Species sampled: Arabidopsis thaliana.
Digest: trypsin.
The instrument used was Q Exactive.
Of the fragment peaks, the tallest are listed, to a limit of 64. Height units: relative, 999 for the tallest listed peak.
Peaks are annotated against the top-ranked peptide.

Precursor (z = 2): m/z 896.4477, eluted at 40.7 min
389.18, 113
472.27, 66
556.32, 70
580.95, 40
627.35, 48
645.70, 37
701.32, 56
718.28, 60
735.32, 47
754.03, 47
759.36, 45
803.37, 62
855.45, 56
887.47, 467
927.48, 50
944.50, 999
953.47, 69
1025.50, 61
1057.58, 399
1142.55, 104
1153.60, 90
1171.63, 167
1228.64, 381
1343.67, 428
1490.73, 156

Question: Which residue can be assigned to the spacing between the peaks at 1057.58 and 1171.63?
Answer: The two peaks differ by 114.05; this matches asparagine (N), residue mass 114.04.

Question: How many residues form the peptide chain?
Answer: It has 17 residues.

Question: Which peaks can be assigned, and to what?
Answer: 556.32 [y5], 627.35 [y6], 718.28 [b7-17], 735.32 [b7], 887.47 [y8], 927.48 [y9-17], 944.50 [y9], 1057.58 [y10], 1171.63 [y11], 1228.64 [y12], 1343.67 [y13], 1490.73 [y14]

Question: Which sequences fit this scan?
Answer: LGMFDGNLGPYANLGPR (0.99)

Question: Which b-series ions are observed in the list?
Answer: b7.